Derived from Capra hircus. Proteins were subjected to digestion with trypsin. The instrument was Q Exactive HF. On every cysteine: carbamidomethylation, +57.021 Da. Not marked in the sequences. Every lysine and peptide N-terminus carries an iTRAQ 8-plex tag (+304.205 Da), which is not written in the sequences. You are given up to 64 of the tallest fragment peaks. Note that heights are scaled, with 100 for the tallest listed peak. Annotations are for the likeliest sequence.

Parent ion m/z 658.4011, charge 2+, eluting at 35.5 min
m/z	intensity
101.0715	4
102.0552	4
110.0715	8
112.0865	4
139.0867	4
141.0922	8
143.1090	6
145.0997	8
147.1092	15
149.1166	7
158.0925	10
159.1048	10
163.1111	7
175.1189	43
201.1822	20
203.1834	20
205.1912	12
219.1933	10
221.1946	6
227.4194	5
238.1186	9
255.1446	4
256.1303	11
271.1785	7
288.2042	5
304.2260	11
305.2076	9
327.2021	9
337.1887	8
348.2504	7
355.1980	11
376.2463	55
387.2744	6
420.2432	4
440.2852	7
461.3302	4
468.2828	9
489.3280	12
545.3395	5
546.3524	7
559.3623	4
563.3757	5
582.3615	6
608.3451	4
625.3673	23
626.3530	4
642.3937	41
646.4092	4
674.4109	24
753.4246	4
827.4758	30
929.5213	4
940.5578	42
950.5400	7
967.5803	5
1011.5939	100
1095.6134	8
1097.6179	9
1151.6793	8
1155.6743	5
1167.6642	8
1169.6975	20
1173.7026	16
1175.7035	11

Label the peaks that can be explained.
101.0715 is immonium Q; 112.0865 is immonium R-NH3; 158.0925 is y1-NH3; 175.1189 is y1; 238.1186 is internal-PGT-H2O; 256.1303 is internal-PGT; 271.1785 is y2-NH3; 288.2042 is y2; 348.2504 is a1; 355.1980 is internal-PGTV; 376.2463 is b1; 387.2744 is y3; 461.3302 is a2; 468.2828 is internal-PGTVL; 489.3280 is b2; 545.3395 is y5; 546.3524 is b3; 625.3673 is y6-NH3; 642.3937 is y6; 674.4109 is b4; 753.4246 is y7-NH3; 827.4758 is y8; 929.5213 is b7; 940.5578 is y9; 1011.5939 is b8-NH3

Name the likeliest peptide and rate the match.
ALGQPGTVLR
Confidence: 99%

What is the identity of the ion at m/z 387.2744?
m/z 387.2744 is assigned as y3, that is, the last 3 residues (VLR), charge 1+.

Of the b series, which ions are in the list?
b1, b2, b3, b4 and b7.

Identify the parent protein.
Ribonuclease inhibitor (A0A8C2S359), residues 552 to 561; it is shared, with other genes numbering 5.